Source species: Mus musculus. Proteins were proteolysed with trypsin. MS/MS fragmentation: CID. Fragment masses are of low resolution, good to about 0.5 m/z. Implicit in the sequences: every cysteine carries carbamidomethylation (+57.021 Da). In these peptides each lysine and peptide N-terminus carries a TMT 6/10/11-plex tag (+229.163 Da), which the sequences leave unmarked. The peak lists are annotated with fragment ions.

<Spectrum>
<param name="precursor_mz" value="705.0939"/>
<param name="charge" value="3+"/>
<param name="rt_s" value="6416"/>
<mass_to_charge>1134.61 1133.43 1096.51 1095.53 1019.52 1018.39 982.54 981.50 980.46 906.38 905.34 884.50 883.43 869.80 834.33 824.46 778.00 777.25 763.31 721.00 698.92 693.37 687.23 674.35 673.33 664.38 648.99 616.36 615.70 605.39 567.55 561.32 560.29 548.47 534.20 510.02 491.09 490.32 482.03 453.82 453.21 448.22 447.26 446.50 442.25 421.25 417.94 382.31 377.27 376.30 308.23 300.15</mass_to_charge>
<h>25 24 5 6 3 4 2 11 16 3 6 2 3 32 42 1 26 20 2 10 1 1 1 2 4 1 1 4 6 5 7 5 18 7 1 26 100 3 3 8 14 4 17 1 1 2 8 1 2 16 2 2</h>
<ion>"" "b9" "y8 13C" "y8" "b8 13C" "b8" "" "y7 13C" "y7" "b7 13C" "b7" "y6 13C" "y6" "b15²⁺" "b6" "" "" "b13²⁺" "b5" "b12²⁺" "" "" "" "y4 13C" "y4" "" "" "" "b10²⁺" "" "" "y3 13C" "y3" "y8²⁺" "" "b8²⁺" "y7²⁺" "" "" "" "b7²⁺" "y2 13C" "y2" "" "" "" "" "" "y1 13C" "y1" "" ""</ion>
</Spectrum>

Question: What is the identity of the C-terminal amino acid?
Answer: Lysine (K)

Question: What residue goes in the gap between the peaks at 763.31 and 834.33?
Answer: The two peaks differ by 71.02; this matches alanine (A), residue mass 71.04.

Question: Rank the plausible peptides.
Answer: LSDFAAALDPPLLIAK
Estimated confidence: 99%